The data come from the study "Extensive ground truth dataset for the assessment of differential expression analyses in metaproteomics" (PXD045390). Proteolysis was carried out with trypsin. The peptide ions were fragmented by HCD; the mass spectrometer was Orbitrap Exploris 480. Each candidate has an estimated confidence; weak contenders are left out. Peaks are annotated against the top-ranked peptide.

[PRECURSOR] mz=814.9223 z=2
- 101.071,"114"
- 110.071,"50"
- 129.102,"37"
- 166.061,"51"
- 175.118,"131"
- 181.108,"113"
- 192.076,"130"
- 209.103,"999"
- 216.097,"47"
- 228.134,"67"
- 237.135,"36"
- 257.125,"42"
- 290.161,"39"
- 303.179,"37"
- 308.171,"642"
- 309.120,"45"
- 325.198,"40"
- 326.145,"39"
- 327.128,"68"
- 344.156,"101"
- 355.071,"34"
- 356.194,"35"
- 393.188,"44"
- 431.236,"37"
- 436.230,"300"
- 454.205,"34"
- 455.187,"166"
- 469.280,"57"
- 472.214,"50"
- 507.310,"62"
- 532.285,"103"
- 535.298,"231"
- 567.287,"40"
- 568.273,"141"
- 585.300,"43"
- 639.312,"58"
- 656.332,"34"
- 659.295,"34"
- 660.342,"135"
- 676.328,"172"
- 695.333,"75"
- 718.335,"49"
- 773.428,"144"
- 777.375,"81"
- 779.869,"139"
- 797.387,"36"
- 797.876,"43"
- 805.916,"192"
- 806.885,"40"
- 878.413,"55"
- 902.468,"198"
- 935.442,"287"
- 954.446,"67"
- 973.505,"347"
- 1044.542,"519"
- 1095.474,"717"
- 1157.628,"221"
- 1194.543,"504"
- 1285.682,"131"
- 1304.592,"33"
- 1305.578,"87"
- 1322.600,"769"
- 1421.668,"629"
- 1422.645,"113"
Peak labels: 101.071 [a1] | 175.118 [y1] | 216.097 [b2] | 303.179 [y2] | 326.145 [b3-H2O] | 327.128 [b3-NH3] | 344.156 [b3] | 431.236 [y3] | 454.205 [b4-H2O] | 455.187 [b4-NH3] | 472.214 [b4] | 532.285 [y4] | 567.287 [b5-H2O] | 568.273 [b5-NH3] | 585.300 [b5] | 639.312 [b6-NH3] | 656.332 [b6] | 660.342 [y5] | 773.428 [y6] | 805.916 [parent-H2O++] | 902.468 [y7] | 973.505 [y8] | 1044.542 [y9] | 1157.628 [y10] | 1285.682 [y11]
Best candidate: QSQQLAAELQTQQR
Confidence: 99%
Modifications: none
Chemical formula: C66H113N23O25
Theoretical neutral mass: 1627.8278 Da
Cleavages seen: 12 of 13
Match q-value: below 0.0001
Residues the ladder does not order: Q1-S2
Probable co-eluting peptide: AHVQVC(+57.02)GTTPC(+57.02)MLR [z=2] - 209.103 [b2] | 308.171 [b3] | 436.230 [b4] | 535.298 [b5] | 676.328 [y5] | 695.333 [b6] | 777.375 [y6] | 935.442 [y8] | 954.446 [b9] | 1095.474 [y9] | 1194.543 [y10] | 1322.600 [y11] | 1421.668 [y12]